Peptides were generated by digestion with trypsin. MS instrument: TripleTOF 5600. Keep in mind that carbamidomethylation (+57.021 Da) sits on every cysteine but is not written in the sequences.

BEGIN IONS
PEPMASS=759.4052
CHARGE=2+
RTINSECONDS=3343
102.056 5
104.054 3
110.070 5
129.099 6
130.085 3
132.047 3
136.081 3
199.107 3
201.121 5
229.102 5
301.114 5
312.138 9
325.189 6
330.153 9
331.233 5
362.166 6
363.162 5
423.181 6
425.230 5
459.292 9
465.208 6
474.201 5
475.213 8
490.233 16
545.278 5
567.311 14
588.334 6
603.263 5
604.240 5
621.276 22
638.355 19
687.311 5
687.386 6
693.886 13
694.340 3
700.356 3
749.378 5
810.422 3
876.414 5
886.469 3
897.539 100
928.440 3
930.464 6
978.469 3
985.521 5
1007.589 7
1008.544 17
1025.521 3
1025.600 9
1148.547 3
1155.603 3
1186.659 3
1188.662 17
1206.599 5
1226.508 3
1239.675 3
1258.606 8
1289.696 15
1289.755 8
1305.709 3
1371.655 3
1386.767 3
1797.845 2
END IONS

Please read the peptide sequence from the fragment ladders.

In neutral form, the 2+ precursor at m/z 759.4052 has a mass of 1516.796 Da.

For the y series, read from the C-terminus and start from water plus a proton (19.018):
y? 331.233: +312.215 = a mass that would fit R + R
y? 459.292: +128.059 = Q
y? 588.334: +129.042 = E
y? 897.539: +309.205 = a gap (residues unknown)
y? 1025.600: +128.061 = Q
y? 1188.662: +163.062 = Y
y? 1289.696: +101.034 = T
y? 1386.767: +97.071 = P
Mass difference, last y ion to MH+: 131.04 = M

b series | from N-terminus | start H+ (1.007):
b2 229.102: +228.095 = a gap that fits D + L/I, or E + V, or M + P, or N + N (order open)
b3 330.153: +101.051 = T
b5 621.276: +291.123 = a gap that fits Q + Y (order open)
b? 930.464: +309.188 = a gap (residues unknown)
b? 1258.606: +328.142 = a gap (residues unknown)
From the last b ion up to MH+ less water: 241.19 = a gap that fits K + L/I (order open)

Across the two ladders, b 1258.606 to the complement of y 331.233: 71.03 = A

That gives MPTYQ{309.188}EQA{241.19}; these steps do not settle the rest.

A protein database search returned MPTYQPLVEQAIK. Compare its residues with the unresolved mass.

- PLV: calculated 309.205, observed 309.188
- IK: calculated 241.179, observed 241.19
The whole peptide comes to 1516.796 Da, against 1516.796 measured.

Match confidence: 0.99
Peaks accounted for: {"immonium E": 102.056, "immonium M": 104.054, "y1-NH3": 130.085, "int PT": 199.107, "b2": 229.102, "b3-H2O": 312.138, "b3": 330.153, "y3": 331.233, "y4": 459.292, "int PTYQ": 490.233, "int PLVEQ": 567.311, "y5": 588.334, "b5-H2O": 603.263, "b5-NH3": 604.240, "b5": 621.276, "int PLVEQA": 638.355, "y12^2+": 693.886, "y8": 897.539, "b8": 930.464, "y9-H2O": 1007.589, "y9": 1025.600, "y10": 1188.662, "b11": 1258.606, "y11": 1289.696, "y12": 1386.767}